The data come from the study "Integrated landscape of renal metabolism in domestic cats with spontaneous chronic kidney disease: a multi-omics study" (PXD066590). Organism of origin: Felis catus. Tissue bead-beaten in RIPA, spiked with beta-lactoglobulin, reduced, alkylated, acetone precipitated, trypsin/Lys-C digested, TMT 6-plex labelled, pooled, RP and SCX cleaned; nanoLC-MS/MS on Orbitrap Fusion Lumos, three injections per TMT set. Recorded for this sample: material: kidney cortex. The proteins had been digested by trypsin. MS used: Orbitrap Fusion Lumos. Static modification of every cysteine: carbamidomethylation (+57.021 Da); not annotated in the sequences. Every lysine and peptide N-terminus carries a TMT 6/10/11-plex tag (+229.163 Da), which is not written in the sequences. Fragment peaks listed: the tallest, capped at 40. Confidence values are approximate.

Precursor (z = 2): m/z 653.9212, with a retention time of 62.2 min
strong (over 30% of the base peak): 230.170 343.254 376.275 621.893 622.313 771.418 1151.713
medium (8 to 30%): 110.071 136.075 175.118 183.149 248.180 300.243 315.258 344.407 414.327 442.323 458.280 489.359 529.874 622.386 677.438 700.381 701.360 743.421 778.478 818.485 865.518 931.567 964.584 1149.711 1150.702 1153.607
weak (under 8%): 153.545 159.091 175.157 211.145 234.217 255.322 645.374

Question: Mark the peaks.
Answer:
m/z 376.28: y1 +K
m/z 489.36: y2 +I
m/z 677.44: y4 +ST
m/z 865.52: y6 +ST
m/z 964.58: y7 +V
m/z 343.25: b1 +L
m/z 442.32: b2 +V
m/z 818.49: b6
m/z 931.57: b7 +I
m/z 315.26: a1
m/z 414.33: a2
m/z 230.17: tag ion

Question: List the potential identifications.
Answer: LVSTSTIK (confident)

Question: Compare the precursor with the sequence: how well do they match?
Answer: Calculated m/z: 653.9210; error: +0.4 ppm.

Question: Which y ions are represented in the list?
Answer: y1, y2, y4, y6 and y7.

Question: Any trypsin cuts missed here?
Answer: None present.

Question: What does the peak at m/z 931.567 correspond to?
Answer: Assignment for m/z 931.567: b7, i.e. the first 7 residues (LVSTSTI), charge 1+.